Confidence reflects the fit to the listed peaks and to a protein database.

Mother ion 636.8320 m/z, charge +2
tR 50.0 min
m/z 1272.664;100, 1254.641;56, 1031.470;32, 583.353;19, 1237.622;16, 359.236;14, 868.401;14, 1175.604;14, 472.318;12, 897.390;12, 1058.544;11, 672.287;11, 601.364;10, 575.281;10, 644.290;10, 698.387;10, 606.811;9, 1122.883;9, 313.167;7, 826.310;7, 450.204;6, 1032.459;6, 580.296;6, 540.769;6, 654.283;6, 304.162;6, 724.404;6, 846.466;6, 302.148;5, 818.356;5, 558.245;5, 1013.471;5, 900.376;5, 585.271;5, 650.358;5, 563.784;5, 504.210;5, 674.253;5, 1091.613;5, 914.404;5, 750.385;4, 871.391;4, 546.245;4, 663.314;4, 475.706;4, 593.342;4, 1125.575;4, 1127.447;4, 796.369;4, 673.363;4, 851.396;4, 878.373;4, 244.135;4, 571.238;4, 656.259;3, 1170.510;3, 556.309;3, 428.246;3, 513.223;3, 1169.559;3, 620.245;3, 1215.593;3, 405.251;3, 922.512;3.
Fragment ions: 359.236 -> y3, 472.318 -> y4, 601.364 -> y5, 868.401 -> y7, 1031.470 -> y8, 580.296 -> y9^2, 405.251 -> b3, 558.245 -> b4, 672.287 -> b5, 914.404 -> b7, 583.353 -> y5-18, 698.387 -> y6-17, 851.396 -> y7-17, 1013.471 -> y8-18, 654.283 -> b5-18, 897.390 -> b7-17, 540.769 -> b9-18^2, 644.290 -> a5
Match: LKYENELALR with an aluminium ion in place of three protons (+23.958 Da) (unlocalised)
ID confidence: 90%
Not ruled out: -

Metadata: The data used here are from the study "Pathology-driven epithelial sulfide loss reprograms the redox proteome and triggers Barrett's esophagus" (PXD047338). The sample was sourced from Homo sapiens. Conditions of this sample: material: esophageal biopsy. Cleaved with trypsin. Measurements were performed with timsTOF Pro 2 as the instrument.